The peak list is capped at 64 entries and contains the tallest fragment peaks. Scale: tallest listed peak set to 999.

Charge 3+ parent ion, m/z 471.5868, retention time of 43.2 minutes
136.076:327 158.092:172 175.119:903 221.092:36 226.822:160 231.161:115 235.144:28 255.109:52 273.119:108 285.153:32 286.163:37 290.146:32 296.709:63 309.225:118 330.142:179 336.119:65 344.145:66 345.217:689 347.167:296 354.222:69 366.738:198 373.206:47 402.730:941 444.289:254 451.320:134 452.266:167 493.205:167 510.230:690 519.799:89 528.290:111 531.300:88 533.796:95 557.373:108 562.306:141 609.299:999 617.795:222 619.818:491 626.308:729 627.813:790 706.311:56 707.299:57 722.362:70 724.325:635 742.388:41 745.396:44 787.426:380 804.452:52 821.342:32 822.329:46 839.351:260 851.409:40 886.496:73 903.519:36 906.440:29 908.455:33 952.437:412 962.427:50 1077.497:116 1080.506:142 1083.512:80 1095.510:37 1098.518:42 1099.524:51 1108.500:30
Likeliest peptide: [+304.2071]-RLDDVYGDR 0.99
Monoisotopic mass: 1411.7380 Da; Error: +0.4 ppm; Cleavages seen: 8 of 8; Precursor neutral mass: 1411.739 Da; Residues the ladder does not order: none
Identified fragments:
| m/z | ion |
|---|---|
| 136.076 | imm(Y) |
| 158.092 | y1-NH3 |
| 175.119 | y1 |
| 221.092 | int(YG) |
| 231.161 | b1++ |
| 273.119 | y2-NH3 |
| 290.146 | y2 |
| 330.142 | y3-NH3 |
| 336.119 | int(YGD) |
| 344.145 | int(LDD) |
| 345.217 | b3++ |
| 347.167 | y3 |
| 402.730 | b4++ |
| 452.266 | b5++ |
| 493.205 | y4-NH3 |
| 510.230 | y4 |
| 533.796 | b6++ |
| 557.373 | b2-NH3 |
| 562.306 | b7++ |
| 609.299 | y5 |
| 619.818 | b8++ |
| 706.311 | y6-H2O |
| 707.299 | y6-NH3 |
| 724.325 | y6 |
| 787.426 | b4-NH3 |
| 804.452 | b4 |
| 821.342 | y7-H2O |
| 822.329 | y7-NH3 |
| 839.351 | y7 |
| 886.496 | b5-NH3 |
| 903.519 | b5 |
| 952.437 | y8 |

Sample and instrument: Enzymatic digestion was performed using trypsin. Note that the instrument was Orbitrap Fusion Lumos.